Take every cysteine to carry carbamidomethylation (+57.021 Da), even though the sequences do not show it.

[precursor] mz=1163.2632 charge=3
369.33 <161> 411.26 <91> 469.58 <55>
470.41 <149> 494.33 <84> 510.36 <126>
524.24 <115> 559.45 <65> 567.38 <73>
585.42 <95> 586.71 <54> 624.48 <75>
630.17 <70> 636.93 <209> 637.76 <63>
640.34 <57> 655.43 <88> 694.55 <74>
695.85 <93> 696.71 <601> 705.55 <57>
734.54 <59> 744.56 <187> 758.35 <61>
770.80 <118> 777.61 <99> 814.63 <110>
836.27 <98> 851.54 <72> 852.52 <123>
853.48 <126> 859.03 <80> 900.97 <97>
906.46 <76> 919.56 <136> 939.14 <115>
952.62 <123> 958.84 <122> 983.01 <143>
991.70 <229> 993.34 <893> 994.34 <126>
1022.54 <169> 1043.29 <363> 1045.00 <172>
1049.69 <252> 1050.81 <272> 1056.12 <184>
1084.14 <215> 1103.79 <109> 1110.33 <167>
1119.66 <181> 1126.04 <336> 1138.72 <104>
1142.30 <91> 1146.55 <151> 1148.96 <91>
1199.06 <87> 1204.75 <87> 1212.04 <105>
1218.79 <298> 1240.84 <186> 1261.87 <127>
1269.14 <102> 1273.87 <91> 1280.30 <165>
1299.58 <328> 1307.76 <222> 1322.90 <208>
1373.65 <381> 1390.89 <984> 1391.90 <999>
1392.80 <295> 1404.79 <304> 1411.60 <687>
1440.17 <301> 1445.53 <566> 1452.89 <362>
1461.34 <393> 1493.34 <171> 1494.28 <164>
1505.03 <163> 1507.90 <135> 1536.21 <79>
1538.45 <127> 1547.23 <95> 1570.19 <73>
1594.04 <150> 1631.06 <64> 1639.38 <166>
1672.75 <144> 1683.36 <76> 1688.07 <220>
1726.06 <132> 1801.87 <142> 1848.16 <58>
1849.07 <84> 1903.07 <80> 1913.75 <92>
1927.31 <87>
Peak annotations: 494.33: a5+, 567.38: y4+, 734.54: b7+, 900.97: b17++ or y17++, 952.62: y8+, 958.84: y18++, 993.34: b19++, 1049.69: b20++, 1103.79: b10+, 1138.72: b22-H2O++, 1218.79: b11+, 1240.84: y24-H2O++, 1269.14: b25++, 1390.89: y13+, 1391.90: y13+ M+1, 1404.79: b13+, 1461.34: b29++, 1688.07: y16+
Sequences that fit:
- TGSFEIVQQLDGEAPDILAIPVGNAGNITAYWK [good]
Share of listed intensity explained: 30%
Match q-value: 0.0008
Protein: Threonine synthase (thrC, A0A0H3KG89)
Organism: Staphylococcus aureus
Residues the ladder does not order: T1-V7, Q8-L10, G12-E13, A14-P15, D16-I17, L18-A19, P21-A25, G26-T29, A30-K33

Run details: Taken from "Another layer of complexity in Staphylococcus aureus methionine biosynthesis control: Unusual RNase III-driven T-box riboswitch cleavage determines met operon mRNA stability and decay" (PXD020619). Organism(s): Staphylococcus aureus subsp. aureus str. Newman. The peptides result from digestion with trypsin. Fragment m/z values are accurate only to about 0.5.